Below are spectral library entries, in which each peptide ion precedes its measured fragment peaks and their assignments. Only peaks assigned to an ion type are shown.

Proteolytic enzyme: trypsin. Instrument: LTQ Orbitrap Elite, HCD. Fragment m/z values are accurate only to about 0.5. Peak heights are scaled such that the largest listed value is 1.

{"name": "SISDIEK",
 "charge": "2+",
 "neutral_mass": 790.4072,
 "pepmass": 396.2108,
 "mz": [86.20,129.11,147.09,173.15,201.15,258.16,260.22,276.14,389.26,390.28,504.30,591.30,592.30],
 "height": [0.14,0.15,0.14,1.00,0.09,0.12,0.03,0.12,0.10,0.03,0.04,0.45,0.12],
 "assignment": ["imm(L/I)","y1-18","y1","a2","b2","y2-18","a3","y2","y3","y3 13C","y4","y5","y5 13C"]}
Confidence in the match: 99%

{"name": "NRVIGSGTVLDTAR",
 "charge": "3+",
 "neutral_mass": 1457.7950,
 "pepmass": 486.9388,
 "mz": [175.14,288.24,347.27,370.41,384.36,393.34,433.76,451.38,462.27,463.25,481.18,483.40,540.39,575.40,576.34,627.42,674.44,675.41,684.40,685.45,757.50,767.46,768.44,785.48,786.47,884.57,885.58],
 "height": [0.11,0.06,0.35,0.20,0.16,0.07,0.07,0.12,0.73,0.14,0.09,0.13,0.10,1.00,0.26,0.10,0.23,0.07,0.21,0.07,0.08,0.31,0.12,0.34,0.13,0.19,0.09],
 "assignment": ["y1","y5(2+)","y3","b3","b8-18(2+)","b8(2+)","b9-18(2+)","y9-18(2+)","y4","y4 13C","prec-18(3+)","b4","b5","y5","y5 13C","b6","y6","y6 13C","b7","b7 13C","y7-18 or a8","b8-18","b8-18 13C","b8","b8 13C","b9","b9 13C"]}
Confidence in the match: 99%